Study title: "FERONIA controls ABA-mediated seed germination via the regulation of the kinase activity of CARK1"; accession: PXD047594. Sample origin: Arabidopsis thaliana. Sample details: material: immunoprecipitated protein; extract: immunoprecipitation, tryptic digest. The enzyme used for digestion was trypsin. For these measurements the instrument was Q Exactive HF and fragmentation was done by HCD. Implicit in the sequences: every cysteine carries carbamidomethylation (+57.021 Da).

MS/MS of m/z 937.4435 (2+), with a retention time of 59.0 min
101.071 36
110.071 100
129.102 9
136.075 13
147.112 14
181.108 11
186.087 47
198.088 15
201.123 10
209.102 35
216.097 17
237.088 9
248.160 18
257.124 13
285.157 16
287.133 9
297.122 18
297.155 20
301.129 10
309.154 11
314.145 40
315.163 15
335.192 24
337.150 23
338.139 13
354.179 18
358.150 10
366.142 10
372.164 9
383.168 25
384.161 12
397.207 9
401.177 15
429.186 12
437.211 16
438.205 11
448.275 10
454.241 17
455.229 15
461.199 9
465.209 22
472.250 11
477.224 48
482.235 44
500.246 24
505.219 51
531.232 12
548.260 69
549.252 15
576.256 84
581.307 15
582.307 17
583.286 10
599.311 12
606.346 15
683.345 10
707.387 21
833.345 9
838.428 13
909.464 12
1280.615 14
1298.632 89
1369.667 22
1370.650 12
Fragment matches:
ion	m/z
immonium H	110.07
y1-H2O	129.10
immonium Y	136.08
y1	147.11
y2	248.16
y3	335.19
GYH internal	358.15
YHA internal	372.16
GYHA internal	429.19
y4	448.28
APEY internal	461.20
a4	477.22
b4	505.22
a5	548.26
b5	576.26
y6	606.35
y7	707.39
y8	838.43
y9	909.46
y12-H2O	1280.62
y12	1298.63
y13	1369.67
Suggested sequence: FGYHAPEYAMTGTLSTK (0.99)
PTMs: none
Backbone bonds with an ion: 10 of 16
Organism: Arabidopsis thaliana
Observed mass: 1872.872 Da